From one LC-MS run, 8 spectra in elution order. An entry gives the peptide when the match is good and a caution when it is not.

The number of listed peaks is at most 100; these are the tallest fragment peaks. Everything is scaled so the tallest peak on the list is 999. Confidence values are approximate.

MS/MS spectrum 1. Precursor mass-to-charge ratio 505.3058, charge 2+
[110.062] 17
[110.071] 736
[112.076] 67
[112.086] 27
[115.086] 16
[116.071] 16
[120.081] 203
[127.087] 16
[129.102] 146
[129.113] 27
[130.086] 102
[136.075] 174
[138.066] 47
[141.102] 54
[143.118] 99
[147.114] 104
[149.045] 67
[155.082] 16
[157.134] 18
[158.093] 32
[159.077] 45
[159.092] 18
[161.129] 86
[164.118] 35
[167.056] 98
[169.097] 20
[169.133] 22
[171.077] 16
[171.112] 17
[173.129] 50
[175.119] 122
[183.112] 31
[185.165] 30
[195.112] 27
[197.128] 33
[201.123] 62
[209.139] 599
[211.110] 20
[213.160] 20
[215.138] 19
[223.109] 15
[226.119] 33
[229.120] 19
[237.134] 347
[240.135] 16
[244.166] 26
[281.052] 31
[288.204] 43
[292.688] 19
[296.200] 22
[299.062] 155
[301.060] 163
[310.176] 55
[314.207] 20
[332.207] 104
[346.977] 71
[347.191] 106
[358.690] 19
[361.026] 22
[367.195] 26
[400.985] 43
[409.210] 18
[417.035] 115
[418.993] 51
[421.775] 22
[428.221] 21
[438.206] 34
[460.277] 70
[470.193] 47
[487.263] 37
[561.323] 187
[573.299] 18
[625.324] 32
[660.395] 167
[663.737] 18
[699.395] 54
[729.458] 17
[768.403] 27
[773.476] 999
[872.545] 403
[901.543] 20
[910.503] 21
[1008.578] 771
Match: HVLVTLGE[Methyl]K - 85% or something else - 15%
Peak annotations: 110.071: imm H; 129.102: y1-H2O; 130.086: y1-NH3; 143.118: LG-CO internal; 147.114: y1; 171.112: LG internal; 173.129: VT-CO internal; 183.112: VT-H2O internal; 185.165: VL-CO internal; 197.128: TL-H2O internal; 201.123: VT internal; 209.139: a2; 213.160: VL internal; 215.138: TL internal; 237.134: b2; 314.207: LVT internal; 347.191: y3; 460.277: y4; 561.323: y5; 660.395: y6; 773.476: y7; 872.545: y8

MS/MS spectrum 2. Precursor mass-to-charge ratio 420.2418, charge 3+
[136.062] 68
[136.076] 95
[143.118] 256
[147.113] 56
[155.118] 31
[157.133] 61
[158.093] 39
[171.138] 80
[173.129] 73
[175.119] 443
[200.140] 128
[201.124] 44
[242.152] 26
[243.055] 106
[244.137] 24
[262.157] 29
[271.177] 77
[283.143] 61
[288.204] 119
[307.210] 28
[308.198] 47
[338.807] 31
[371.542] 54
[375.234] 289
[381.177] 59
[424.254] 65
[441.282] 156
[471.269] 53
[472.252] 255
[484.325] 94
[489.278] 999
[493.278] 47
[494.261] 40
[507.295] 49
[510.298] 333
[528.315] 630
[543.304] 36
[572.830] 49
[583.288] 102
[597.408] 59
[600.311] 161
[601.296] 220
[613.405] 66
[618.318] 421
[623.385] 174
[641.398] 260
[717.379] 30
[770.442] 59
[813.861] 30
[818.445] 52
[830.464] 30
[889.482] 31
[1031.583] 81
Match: NLK[Methyl]ASLENSLR - 85% or something else - 15%
Peak annotations: 158.093: y1-NH3; 173.129: SL-CO internal; 175.119: y1; 200.140: a2; 201.124: SL internal; 271.177: y2-NH3; 288.204: y2; 375.234: y3; 424.254: b4-NH3; 441.282: b4; 471.269: y4-H2O; 472.252: y4-NH3; 489.278: y4; 507.295: y9-H2O 2+; 510.298: b5-H2O; 528.315: b5; 600.311: y5-H2O; 601.296: y5-NH3; 613.405: a6; 618.318: y5; 623.385: b6-H2O; 641.398: b6; 770.442: b7; 818.445: y7; 889.482: y8; 1031.583: y9

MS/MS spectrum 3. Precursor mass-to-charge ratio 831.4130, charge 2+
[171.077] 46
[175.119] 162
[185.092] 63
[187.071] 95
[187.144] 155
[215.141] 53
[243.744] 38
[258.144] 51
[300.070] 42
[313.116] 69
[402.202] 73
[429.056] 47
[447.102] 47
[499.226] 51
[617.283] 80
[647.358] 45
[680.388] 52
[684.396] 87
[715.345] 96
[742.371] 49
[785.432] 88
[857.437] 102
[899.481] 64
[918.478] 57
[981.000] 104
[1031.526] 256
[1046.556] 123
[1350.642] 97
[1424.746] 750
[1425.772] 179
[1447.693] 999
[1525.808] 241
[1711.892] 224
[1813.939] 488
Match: TLPSGC[Carbamidomethyl]FNTPSIEK[Methyl]P - 30% or TLPSGC[Carbamidomethyl]FNTPSIE[Methyl]KP - 5% or something else - 65%
Same sequence; the site is what is uncertain.
Peak annotations for the leading candidate: 187.144: a2; 215.141: b2; 684.396: y6; 715.345: y13-H2O 2+; 899.481: y8; 1046.556: y9; 1350.642: y12; 1447.693: y13

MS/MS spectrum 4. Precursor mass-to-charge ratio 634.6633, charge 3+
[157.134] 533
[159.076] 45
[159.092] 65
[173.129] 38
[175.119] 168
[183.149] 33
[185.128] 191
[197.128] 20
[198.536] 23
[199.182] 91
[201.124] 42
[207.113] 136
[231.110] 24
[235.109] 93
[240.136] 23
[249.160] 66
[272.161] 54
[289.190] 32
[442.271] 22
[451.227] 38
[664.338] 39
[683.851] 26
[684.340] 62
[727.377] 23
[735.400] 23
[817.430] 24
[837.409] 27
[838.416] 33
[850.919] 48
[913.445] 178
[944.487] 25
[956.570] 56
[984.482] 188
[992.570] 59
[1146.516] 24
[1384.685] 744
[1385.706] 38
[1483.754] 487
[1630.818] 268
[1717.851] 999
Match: AISFVGSNK[Methyl]AGEYIFER - 85% or something else - 15%
Peak annotations: 157.134: a2; 173.129: IS-CO internal; 175.119: y1; 185.128: b2; 201.124: IS internal; 207.113: SF-CO internal; 235.109: SF internal; 272.161: b3; 451.227: y3; 664.338: y11 2+; 684.340: y12-NH3 2+; 727.377: y5; 838.416: y6-H2O; 850.919: y15-NH3 2+; 913.445: y7; 984.482: y8; 1384.685: y12; 1483.754: y13; 1630.818: y14; 1717.851: y15

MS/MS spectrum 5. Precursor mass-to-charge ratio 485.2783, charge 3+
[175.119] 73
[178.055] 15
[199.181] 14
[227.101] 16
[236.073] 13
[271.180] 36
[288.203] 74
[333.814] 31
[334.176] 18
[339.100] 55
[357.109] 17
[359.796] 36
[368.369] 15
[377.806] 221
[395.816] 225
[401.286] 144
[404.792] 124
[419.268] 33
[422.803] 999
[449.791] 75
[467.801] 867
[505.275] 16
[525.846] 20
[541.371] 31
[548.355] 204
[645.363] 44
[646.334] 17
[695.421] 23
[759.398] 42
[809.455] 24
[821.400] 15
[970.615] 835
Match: IK[Methyl]YPENFFLLR - 85% or something else - 15%
Peak annotations: 175.119: y1; 271.180: y2-NH3; 288.203: y2; 401.286: y3; 419.268: b3; 548.355: y4; 645.363: b5; 695.421: y5; 759.398: b6; 809.455: y6

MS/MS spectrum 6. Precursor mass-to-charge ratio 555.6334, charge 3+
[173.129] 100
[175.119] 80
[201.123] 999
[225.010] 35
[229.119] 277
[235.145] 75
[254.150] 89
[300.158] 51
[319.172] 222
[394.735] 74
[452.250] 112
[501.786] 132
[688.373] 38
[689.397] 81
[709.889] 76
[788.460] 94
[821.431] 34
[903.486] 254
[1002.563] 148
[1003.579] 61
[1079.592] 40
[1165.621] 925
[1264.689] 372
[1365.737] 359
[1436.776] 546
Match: DLATVYVDVLK[Methyl]DSGR - 75% or DLATVYVDVLKD[Methyl]SGR - 10%
Same sequence; the site is what is uncertain.
Peak annotations for the leading candidate: 175.119: y1; 201.123: a2; 229.119: b2; 300.158: b3; 319.172: y3; 394.735: y7 2+; 452.250: y8 2+; 501.786: y9 2+; 689.397: y6; 709.889: y13-H2O 2+; 788.460: y7; 903.486: y8; 1002.563: y9; 1165.621: y10; 1264.689: y11; 1365.737: y12; 1436.776: y13

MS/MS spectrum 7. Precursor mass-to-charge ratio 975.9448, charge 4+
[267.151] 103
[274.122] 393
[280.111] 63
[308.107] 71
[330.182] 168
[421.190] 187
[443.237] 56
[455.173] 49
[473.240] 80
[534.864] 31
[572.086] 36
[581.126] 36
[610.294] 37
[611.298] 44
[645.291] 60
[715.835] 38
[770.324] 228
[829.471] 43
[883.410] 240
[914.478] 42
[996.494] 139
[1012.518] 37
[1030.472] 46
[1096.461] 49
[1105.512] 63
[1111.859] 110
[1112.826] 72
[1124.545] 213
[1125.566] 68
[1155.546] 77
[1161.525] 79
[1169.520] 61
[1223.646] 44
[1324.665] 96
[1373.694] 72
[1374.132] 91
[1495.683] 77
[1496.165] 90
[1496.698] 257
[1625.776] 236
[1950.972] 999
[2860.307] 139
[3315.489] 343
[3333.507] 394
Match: LC[Carbamidomethyl]FFPFVEN[Deamidated]GHSESSGQTHLEGDTVQIIC[Carbamidomethyl]NTGYR - 80% or LC[Carbamidomethyl]FFPFVENGHSESSGQ[Deamidated]THLEGDTVQIIC[Carbamidomethyl]NTGYR - 5%
Same sequence; the site is what is uncertain.
Peak annotations for the leading candidate: 274.122: b2; 280.111: C[Carbamidomethyl]F-CO internal; 308.107: C[Carbamidomethyl]F internal; 421.190: b3; 455.173: C[Carbamidomethyl]FF internal; 473.240: PFVE internal; 610.294: y5; 645.291: PFVEN[Deamidated]G internal; 770.324: y6; 883.410: y7; 996.494: y8; 1030.472: y28 3+; 1124.545: y9; 1169.520: b31 3+; 1324.665: y11; 1496.698: y13; 1625.776: y14; 3315.489: y30-H2O; 3333.507: y30

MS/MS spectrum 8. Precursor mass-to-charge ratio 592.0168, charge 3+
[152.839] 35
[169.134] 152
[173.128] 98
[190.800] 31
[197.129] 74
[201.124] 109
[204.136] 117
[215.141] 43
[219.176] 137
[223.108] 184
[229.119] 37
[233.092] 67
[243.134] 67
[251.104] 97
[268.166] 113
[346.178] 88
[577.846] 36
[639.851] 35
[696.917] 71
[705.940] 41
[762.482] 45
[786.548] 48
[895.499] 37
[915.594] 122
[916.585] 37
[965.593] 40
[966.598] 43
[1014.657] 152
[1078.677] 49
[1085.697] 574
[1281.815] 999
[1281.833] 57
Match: YSLEPVAVELK[Dimethyl]SLLGK - 80% or something else - 20%
Peak annotations: 169.134: PV-CO internal; 173.128: SL-CO internal; 197.129: PV internal; 201.124: SL internal; 204.136: y2; 215.141: LE-CO internal; 223.108: a2; 229.119: VE internal; 233.092: b2-H2O; 243.134: LE internal; 251.104: b2; 268.166: PVA internal; 346.178: b3-H2O; 705.940: y13 2+; 762.482: y14 2+; 786.548: y7; 915.594: y8; 1014.657: y9; 1085.697: y10; 1281.815: y12

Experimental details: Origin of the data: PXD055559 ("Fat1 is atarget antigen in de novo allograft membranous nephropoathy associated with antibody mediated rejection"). Species: Homo sapiens. Conditions of this sample: material: kidney allograft glomeruli (laser-microdissected, FFPE). Protein digestion was performed with trypsin. Instrument: Q Exactive.